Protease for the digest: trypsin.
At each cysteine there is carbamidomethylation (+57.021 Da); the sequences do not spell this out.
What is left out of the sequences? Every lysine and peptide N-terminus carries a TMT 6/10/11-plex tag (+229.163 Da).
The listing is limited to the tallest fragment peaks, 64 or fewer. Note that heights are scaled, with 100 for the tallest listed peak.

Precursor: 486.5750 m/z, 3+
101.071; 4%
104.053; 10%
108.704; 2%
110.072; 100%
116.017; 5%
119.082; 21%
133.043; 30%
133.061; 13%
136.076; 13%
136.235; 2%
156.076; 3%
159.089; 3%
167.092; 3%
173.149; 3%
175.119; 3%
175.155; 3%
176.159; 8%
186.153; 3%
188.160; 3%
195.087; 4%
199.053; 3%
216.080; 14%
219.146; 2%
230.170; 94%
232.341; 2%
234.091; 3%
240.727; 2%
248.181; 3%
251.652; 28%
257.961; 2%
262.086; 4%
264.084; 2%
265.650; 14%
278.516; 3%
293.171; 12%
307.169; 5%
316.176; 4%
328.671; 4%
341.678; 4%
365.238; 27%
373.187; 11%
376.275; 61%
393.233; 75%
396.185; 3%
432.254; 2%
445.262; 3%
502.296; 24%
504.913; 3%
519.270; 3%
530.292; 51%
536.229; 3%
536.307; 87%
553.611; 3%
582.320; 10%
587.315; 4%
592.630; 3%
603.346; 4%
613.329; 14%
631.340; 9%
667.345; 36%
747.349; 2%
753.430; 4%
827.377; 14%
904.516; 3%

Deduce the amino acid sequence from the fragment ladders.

Precursor m/z 486.5750 at 3+ works out to 1456.703 Da neutral mass.

y-ion ladder, read starting at the C-terminus, from H2O plus a proton (19.018):
y1 376.275: +357.257 = K(+229.16)
y2 536.307: +160.032 = C(+57.02)
y3 667.345: +131.038 = M
y4 827.377: +160.032 = C(+57.02)
Between the last y ion and the whole peptide (MH+): 630.33 = a gap (residues unknown)

b ladder, read from the N-terminal end, beginning with a proton (1.007):
b1 393.233: +392.226 = Y with the terminal +229.16
b2 530.292: +137.059 = H
b3 631.340: +101.048 = T

Spectrum assigned to YHTCMCK (calc. 1456.703 Da).

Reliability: 99%
Identified fragments: 104.053 [immonium M], 110.072 [immonium H], 133.043 [immonium C(cam)], 136.076 [immonium Y], 230.170 [intact tag], 234.091 [int TC-28], 262.086 [int TC], 265.650 [b2^2+], 307.169 [b3-18^2+], 316.176 [b3^2+], 365.238 [a1], 376.275 [y1], 393.233 [b1], 396.185 [b4^2+], 502.296 [a2], 530.292 [b2], 536.307 [y2], 603.346 [a3], 613.329 [b3-18], 631.340 [b3], 667.345 [y3], 827.377 [y4]